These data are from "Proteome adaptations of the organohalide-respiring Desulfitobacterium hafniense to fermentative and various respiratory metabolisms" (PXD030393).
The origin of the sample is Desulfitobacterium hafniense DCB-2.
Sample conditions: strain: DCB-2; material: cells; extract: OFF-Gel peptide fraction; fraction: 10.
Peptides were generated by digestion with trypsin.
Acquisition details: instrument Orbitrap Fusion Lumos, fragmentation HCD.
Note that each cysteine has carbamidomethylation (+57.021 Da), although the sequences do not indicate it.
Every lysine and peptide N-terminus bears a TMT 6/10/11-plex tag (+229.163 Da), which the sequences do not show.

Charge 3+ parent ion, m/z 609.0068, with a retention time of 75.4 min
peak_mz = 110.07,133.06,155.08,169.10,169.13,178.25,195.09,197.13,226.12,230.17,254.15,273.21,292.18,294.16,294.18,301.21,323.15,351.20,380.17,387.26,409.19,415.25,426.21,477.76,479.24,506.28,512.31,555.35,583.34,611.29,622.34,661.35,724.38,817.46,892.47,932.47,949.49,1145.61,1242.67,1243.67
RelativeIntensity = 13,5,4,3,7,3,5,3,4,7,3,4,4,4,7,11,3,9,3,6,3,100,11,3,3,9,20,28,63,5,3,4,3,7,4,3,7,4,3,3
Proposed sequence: ANPAPPVGPALGQHGVN (prob. 99%)
Mods: only the fixed ones | Chemical formula: C78[13C]4H130N23[15N]O23 | Calculated monoisotopic mass: 1823.9845 Da | Mass error: +7.7 ppm | Bond coverage: 11 of 16 | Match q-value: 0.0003 | Taxon: Desulfitobacterium hafniense | Peptide ends: one end was not made by the enzyme | Order not fixed by the main ion series: P6-V7, P9-A10, G12-Q13, H14-V16
Annotated peaks: 110.07 imm(H), 133.06 y1, 155.08 int. GP, 169.10 int. PA, 169.13 int. PV-CO, 195.09 int. HG, 197.13 int. PV, 226.12 int. GPA, 230.17 tag ion, 254.15 int. PVG, 273.21 a1, 294.16 int. HGV, 294.18 int. PPV, 301.21 b1, 323.15 int. GQH, 351.20 int. PPVG, 380.17 int. GQHG, 387.26 a2, 409.19 y4-NH3, 415.25 b2, 426.21 y4, 512.31 b3, 555.35 a4, 583.34 b4, 611.29 y6, 724.38 y7, 892.47 y9, 932.47 y10-NH3, 949.49 y10, 1145.61 y12, 1242.67 y13, 1243.67 y13 13C